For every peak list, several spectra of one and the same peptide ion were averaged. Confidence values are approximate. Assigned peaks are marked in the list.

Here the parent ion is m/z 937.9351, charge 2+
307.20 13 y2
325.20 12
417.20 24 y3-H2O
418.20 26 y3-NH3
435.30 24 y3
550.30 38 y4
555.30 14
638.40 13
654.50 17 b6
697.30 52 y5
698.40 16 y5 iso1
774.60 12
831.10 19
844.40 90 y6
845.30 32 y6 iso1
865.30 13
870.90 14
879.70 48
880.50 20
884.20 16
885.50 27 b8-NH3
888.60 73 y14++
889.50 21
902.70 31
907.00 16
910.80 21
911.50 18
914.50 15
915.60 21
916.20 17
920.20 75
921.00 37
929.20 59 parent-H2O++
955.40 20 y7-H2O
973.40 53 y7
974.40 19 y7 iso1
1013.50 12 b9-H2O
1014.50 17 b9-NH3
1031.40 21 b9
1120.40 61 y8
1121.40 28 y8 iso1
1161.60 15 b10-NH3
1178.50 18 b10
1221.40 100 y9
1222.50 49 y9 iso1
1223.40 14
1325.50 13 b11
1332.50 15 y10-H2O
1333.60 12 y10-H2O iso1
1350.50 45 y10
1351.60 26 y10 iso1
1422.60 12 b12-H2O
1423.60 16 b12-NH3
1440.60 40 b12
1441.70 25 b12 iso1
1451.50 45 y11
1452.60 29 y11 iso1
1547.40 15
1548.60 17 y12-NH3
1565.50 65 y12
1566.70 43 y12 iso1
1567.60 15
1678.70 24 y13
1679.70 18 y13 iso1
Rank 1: VPINTETFEFFDQC(+57.02)K [99%]
Calculated monoisotopic mass: 1873.8557 Da; Share of listed intensity explained: 73%; Cleavages seen: 13 of 14; Order taken from the database: C14-K15

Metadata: Sample from Schizosaccharomyces pombe. These are CID spectra. The fragment scans are low resolution (about ±0.5 m/z).